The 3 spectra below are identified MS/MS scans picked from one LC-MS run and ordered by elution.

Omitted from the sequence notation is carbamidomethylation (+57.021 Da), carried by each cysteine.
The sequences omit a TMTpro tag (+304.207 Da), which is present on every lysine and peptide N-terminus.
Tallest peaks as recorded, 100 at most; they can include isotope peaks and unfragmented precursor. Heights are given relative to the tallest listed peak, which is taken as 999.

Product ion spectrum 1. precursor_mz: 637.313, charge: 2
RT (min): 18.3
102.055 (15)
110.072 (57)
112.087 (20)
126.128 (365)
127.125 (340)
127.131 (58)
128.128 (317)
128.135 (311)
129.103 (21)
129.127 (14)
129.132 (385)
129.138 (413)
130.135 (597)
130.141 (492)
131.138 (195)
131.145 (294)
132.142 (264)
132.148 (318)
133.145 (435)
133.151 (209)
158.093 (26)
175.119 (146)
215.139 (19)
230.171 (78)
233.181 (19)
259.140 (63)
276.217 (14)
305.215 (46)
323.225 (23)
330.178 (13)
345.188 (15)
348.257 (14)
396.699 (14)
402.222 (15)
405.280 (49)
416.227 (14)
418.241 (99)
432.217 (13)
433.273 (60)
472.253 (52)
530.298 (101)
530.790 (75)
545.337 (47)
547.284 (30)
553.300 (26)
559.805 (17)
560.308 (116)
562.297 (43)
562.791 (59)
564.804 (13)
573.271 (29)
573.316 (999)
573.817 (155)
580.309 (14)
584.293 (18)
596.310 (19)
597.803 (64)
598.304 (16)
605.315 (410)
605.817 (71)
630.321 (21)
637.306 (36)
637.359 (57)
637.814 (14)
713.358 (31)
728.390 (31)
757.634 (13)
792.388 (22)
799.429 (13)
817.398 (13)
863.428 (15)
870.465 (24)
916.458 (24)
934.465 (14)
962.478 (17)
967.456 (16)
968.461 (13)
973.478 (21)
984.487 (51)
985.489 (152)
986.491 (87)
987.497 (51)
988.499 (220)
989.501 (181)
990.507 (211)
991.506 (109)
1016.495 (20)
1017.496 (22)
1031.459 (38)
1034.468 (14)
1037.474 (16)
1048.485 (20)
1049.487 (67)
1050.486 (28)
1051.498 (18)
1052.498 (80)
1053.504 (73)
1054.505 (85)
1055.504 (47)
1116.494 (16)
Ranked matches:
1) QM[Oxidation]M[Oxidation]EAATR: 0.90
Peak assignments: 175.12 (y(1)); 418.24 (y(4)); 547.28 (y(5)); 433.27 (b(1)); 580.31 (b(2)); 158.09 (y(1)-NH3); 259.14 (y(2)-NH3); 330.18 (y(3)-NH3); 630.32 (y(6)-CH4SO); 562.30 (b(2)-H2O); 792.39 (b(4)-CH4SO); 863.43 (b(5)-CH4SO); 934.47 (b(6)-CH4SO); 405.28 (a(1)); 605.32 (precursor-CH4SO++); 102.06 (Imm-E); 112.09 (Imm-R-NH3); 305.22 (whole tag); 126.13 (reporter ion); 127.13 (reporter ion); 127.13 (reporter ion); 128.13 (reporter ion); 128.14 (reporter ion); 129.13 (reporter ion); 129.13 (reporter ion); 129.14 (reporter ion); 130.14 (reporter ion); 130.14 (reporter ion); 131.14 (reporter ion); 131.15 (reporter ion); 132.14 (reporter ion); 132.15 (reporter ion); 133.15 (reporter ion); 133.15 (reporter ion); 605.82 (precursor-CH4SO++ isotope)

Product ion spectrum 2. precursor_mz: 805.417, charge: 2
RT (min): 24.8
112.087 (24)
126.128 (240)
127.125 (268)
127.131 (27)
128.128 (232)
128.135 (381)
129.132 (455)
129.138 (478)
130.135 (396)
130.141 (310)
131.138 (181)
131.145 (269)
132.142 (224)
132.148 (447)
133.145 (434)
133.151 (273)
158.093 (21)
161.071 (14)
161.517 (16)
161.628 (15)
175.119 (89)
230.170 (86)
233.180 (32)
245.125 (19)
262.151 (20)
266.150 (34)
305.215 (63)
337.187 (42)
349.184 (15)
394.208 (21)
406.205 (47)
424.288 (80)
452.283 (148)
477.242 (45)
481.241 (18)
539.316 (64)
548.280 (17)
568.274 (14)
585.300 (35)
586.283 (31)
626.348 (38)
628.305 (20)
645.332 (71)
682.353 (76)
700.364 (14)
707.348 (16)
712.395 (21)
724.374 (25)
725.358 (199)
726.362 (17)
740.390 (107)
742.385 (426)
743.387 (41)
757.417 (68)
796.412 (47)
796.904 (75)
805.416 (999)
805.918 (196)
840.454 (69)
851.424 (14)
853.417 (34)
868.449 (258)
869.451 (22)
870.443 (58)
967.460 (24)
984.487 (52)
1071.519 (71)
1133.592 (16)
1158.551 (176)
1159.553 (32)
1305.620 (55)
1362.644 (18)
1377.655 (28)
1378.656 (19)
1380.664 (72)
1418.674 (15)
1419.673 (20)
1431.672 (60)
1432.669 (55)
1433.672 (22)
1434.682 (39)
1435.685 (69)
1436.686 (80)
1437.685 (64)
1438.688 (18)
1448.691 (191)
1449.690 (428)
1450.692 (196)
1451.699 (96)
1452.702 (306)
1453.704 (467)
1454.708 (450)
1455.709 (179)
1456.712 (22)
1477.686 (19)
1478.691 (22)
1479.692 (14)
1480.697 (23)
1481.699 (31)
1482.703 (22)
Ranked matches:
1) FSSNQPPAAGSSR: 0.99
Peak assignments: 175.12 (y(1)); 262.15 (y(2)); 349.18 (y(3)); 406.21 (y(4)); 477.24 (y(5)); 548.28 (y(6)); 645.33 (y(7)); 742.39 (y(8)); 870.44 (y(9)); 984.49 (y(10)); 1071.52 (y(11)); 1158.55 (y(12)); 452.28 (b(1)); 539.32 (b(2)); 626.35 (b(3)); 740.39 (b(4)); 868.45 (b(5)); 1133.59 (b(8)); 158.09 (y(1)-NH3); 245.13 (y(2)-NH3); 628.31 (y(7)-NH3); 724.37 (y(8)-H2O); 725.36 (y(8)-NH3); 853.42 (y(9)-NH3); 967.46 (y(10)-NH3); 851.42 (b(5)-NH3); 424.29 (a(1)); 712.40 (a(4)); 840.45 (a(5)); 796.41 (precursor-H2O++); 796.90 (precursor-NH3++); 805.42 (precursor++); 266.15 (PPA internal); 337.19 (PPAA internal); 394.21 (QPPA internal); 481.24 (PPAAGS internal); 112.09 (Imm-R-NH3); 305.22 (whole tag); 126.13 (reporter ion); 127.13 (reporter ion); 127.13 (reporter ion); 128.13 (reporter ion); 128.14 (reporter ion); 129.13 (reporter ion); 129.14 (reporter ion); 130.14 (reporter ion); 130.14 (reporter ion); 131.14 (reporter ion); 131.15 (reporter ion); 132.14 (reporter ion); 132.15 (reporter ion); 133.15 (reporter ion); 133.15 (reporter ion); 726.36 (y(8)-NH3 isotope); 743.39 (y(8) isotope); 805.92 (precursor++ isotope); 869.45 (b(5) isotope); 1159.55 (y(12) isotope)

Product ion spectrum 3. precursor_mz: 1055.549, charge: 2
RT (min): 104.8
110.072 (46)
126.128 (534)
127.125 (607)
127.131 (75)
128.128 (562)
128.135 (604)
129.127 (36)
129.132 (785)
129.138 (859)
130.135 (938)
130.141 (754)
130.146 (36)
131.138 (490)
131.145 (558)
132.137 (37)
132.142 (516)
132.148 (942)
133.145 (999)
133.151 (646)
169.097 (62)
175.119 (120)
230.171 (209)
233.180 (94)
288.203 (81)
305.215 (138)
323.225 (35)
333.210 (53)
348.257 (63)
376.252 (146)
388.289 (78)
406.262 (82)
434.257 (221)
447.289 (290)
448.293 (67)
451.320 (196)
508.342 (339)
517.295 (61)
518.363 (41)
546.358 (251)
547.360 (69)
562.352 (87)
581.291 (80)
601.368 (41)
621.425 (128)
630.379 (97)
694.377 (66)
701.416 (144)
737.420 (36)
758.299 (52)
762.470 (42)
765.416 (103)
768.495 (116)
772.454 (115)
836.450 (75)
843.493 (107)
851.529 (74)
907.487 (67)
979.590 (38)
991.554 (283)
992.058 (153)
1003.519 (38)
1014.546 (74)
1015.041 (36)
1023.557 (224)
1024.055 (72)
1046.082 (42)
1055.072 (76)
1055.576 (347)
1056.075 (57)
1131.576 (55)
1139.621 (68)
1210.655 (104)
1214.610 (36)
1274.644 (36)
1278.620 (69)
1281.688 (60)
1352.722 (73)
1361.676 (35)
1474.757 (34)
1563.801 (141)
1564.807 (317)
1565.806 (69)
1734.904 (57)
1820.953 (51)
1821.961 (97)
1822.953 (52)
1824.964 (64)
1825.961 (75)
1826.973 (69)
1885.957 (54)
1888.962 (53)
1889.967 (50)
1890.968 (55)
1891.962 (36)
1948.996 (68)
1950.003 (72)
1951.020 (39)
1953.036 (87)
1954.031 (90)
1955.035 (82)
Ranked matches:
1) EM[Oxidation]LAAACQM[Oxidation]FLGK: 0.90
Peak assignments: 451.32 (y(1)); 508.34 (y(2)); 621.43 (y(3)); 768.50 (y(4)); 434.26 (b(1)); 581.29 (b(2)); 694.38 (b(3)); 765.42 (b(4)); 836.45 (b(5)); 907.49 (b(6)); 851.53 (y(5)-CH4SO); 979.59 (y(6)-CH4SO); 1139.62 (y(7)-CH4SO); 1210.66 (y(8)-CH4SO); 1281.69 (y(9)-CH4SO); 517.30 (b(2)-CH4SO); 630.38 (b(3)-CH4SO); 701.42 (b(4)-CH4SO); 772.45 (b(5)-CH4SO); 843.49 (b(6)-CH4SO); 1003.52 (b(7)-CH4SO); 1131.58 (b(8)-CH4SO); 1278.62 (b(9)-CH4SO); 406.26 (a(1)); 737.42 (a(4)); 1023.56 (precursor-CH4SO++); 305.22 (whole tag); 126.13 (reporter ion); 127.13 (reporter ion); 127.13 (reporter ion); 128.13 (reporter ion); 128.14 (reporter ion); 129.13 (reporter ion); 129.13 (reporter ion); 129.14 (reporter ion); 130.14 (reporter ion); 130.14 (reporter ion); 130.15 (reporter ion); 131.14 (reporter ion); 131.15 (reporter ion); 132.14 (reporter ion); 132.14 (reporter ion); 132.15 (reporter ion); 133.15 (reporter ion); 133.15 (reporter ion); 1024.06 (precursor-CH4SO++ isotope)

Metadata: The sample: organism: Homo sapiens; influenza A virus; strain: A549; material: cells; fraction: F13. Digested with trypsin. Method used for fragmentation: HCD.